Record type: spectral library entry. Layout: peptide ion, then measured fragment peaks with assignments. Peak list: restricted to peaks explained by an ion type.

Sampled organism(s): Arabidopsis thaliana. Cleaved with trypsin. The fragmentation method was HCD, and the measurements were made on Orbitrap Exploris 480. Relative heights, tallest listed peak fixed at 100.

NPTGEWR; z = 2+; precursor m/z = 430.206
158.0927  6 <y1-NH3>
159.0921  18 <imm. W>
171.1134  38 <internal PT-CO>
175.1195  51 <y1>
184.1088  13 <a2>
195.0770  25 <b2-NH3>
199.1082  7 <internal PT>
212.1036  15 <b2>
296.1252  5 <b3-NH3>
344.1736  8 <y2-NH3>
361.1993  100 <y2>
373.1860  44 <y6 2+>
472.2313  10 <y3-H2O>
490.2421  21 <y3>
529.2530  6 <y4-H2O>
547.2637  92 <y4>
630.3013  13 <y5-H2O>
648.3117  89 <y5>
745.3658  13 <y6>
Estimated probability: 99%

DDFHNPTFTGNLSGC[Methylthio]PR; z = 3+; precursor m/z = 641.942
120.0811  54 <imm. F>
159.0769  5 <internal TG>
172.0717  5 <internal GN>
175.1190  5 <y1>
231.1144  4 <internal TF-H2O>
249.1239  6 <internal TF>
252.1102  7 <internal HN>
255.1459  19 <y2-NH3>
272.1725  10 <y2>
273.1198  6 <internal TGN>
285.1356  7 <internal FH>
399.1783  6 <internal FHN>
405.1651  10 <b7-H2O 2+>
478.1913  41 <y4>
487.1944  6 <a4>
515.1882  12 <b4>
529.2235  5 <b9-H2O 2+>
565.2234  100 <y5>
629.2329  43 <b5>
678.3079  24 <y6>
792.3541  15 <y7>
809.3218  13 <b7-H2O>
827.3318  14 <b7>
832.3458  16 <y8-NH3>
849.3731  25 <y8>
933.3919  9 <y9-NH3>
950.4186  12 <y9>
956.3930  5 <b8-H2O>
974.4033  9 <b8>
1080.4576  5 <y10-NH3>
1097.4935  6 <y10>
1246.5120  10 <b11>
Estimated probability: 99%

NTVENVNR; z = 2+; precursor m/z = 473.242
158.0934  12 <y1-NH3>
175.1200  26 <y1>
188.1040  43 <a2>
198.0880  26 <b2-H2O>
216.0989  37 <b2>
289.1633  16 <y2>
297.1570  15 <b3-H2O>
388.2328  17 <y3>
502.2748  44 <y4>
613.3080  12 <y5-H2O>
631.3184  100 <y5>
730.3885  87 <y6>
Estimated probability: 99%

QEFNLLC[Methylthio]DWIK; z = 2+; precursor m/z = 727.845
120.0810  100 <imm. F>
129.1027  23 <y1-H2O>
130.0867  21 <y1-NH3>
147.1135  42 <y1>
159.0920  44 <imm. W>
230.1138  25 <a2>
240.0991  18 <b2-H2O>
241.0827  15 <b2-NH3>
258.1091  33 <b2>
260.1976  17 <y2>
262.1190  33 <internal FN>
446.2784  23 <y3>
451.1114  12 <internal C[Methylthio]DW>
564.1951  12 <internal LC[Methylthio]DW>
614.2944  13 <b5-H2O>
615.2798  18 <b5-NH3>
710.2983  40 <y5>
718.8405  12 <precursor-H2O 2+>
823.3863  40 <y6>
936.4731  16 <y7>
991.4027  25 <b8-H2O>
1050.5166  18 <y8>
1177.4760  10 <b9-H2O>
1197.5863  16 <y9>
Estimated probability: 99%

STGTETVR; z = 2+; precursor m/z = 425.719
158.0938  4 <y1-NH3>
159.0770  5 <internal TG>
161.0928  31 <a2>
171.0772  9 <b2-H2O>
175.1197  10 <y1>
189.0875  16 <b2>
228.0983  5 <b3-H2O>
274.1877  4 <y2>
322.6734  8 <y6-H2O 2+>
373.1963  8 <y7-H2O 2+>
375.2376  11 <y3>
504.2809  16 <y4>
605.3280  14 <y5>
644.3402  9 <y6-H2O>
662.3488  100 <y6>
763.3999  4 <y7>
Estimated probability: 99%